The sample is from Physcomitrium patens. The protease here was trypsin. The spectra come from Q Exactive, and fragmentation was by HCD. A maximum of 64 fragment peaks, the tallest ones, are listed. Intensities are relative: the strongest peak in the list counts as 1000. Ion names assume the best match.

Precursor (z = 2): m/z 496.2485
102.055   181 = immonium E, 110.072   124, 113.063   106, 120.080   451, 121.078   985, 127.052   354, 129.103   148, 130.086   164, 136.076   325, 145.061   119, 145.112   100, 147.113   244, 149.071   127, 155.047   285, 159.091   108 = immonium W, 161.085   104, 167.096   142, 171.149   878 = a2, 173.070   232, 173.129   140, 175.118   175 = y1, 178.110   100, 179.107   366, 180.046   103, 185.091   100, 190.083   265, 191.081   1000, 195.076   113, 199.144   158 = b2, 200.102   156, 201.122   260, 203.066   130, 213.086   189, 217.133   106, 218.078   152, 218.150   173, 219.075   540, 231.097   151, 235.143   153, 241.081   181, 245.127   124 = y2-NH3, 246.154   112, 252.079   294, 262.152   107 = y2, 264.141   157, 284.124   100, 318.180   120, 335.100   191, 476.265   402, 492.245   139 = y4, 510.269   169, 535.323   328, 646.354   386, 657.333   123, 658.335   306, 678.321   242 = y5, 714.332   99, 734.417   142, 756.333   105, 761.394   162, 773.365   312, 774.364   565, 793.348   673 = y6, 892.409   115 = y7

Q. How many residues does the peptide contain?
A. It has 8 residues.

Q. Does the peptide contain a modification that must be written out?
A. No modification to report.

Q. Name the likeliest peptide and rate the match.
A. VVDWTESR - secure

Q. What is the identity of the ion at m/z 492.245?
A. You are looking at y4 at m/z 492.245, which corresponds to the last 4 residues (TESR), charge 1+.